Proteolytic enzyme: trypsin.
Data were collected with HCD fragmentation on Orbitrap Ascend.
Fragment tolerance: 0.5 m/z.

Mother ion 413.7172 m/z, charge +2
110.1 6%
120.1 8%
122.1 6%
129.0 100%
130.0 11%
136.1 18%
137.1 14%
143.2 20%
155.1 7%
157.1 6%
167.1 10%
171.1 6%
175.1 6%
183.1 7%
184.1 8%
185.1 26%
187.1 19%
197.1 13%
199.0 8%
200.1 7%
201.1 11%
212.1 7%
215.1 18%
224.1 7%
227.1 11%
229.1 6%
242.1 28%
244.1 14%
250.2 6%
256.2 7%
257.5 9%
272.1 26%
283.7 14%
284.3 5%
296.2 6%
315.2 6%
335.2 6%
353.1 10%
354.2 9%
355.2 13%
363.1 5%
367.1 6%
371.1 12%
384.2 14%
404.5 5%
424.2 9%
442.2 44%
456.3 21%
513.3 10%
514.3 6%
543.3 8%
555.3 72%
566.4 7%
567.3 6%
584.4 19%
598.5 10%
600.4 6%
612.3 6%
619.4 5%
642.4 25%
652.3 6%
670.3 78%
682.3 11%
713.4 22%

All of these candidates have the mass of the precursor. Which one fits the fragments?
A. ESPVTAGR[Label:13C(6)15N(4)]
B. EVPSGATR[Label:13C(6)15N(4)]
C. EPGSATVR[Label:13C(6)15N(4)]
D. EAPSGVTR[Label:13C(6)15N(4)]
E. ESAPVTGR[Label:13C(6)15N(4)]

Answer: C

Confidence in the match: very high
What each peak is: y1+ 185.1, y2+ 284.3, y4+ 456.3, y5++ 272.1, y6+ 600.4, b2+ 227.1, b4+ 371.1, b5+ 442.2, b7+ 642.4, y1-H2O+ 167.1, b4-H2O+ 353.1, b5-H2O+ 424.2, a2+ 199.0, a3+ 256.2